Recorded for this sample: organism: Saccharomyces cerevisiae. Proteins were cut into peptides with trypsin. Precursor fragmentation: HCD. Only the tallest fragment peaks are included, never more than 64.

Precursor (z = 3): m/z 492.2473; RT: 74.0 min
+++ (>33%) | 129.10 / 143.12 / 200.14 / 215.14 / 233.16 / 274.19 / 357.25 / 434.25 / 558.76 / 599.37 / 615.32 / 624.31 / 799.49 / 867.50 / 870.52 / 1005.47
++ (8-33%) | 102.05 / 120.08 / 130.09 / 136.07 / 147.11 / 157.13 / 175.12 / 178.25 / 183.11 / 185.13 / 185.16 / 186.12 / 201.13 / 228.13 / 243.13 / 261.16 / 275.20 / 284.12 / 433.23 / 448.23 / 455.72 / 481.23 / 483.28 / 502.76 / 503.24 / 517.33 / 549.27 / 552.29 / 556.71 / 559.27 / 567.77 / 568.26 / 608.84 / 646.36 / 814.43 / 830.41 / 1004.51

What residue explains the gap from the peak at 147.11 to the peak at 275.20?
The peaks are 128.09 apart, matching lysine (K) with residue mass 128.09.

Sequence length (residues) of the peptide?
Residues: 12.

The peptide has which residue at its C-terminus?
It is lysine (K).

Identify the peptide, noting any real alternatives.
NLLEDDEEELKK - 0.99

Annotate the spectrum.
102.05 (imm E), 129.10 (y1-H2O), 130.09 (y1-NH3), 147.11 (y1), 200.14 (a2), 228.13 (b2), 275.20 (y2), 503.24 (y8 2+), 517.33 (y4), 558.76 (y9-H2O 2+), 567.77 (y9 2+), 568.26 (b5-NH3), 624.31 (y10 2+), 1005.47 (y8)

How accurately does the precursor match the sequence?
Using the theoretical m/z of 492.2472, one obtains an error of +0.1 ppm.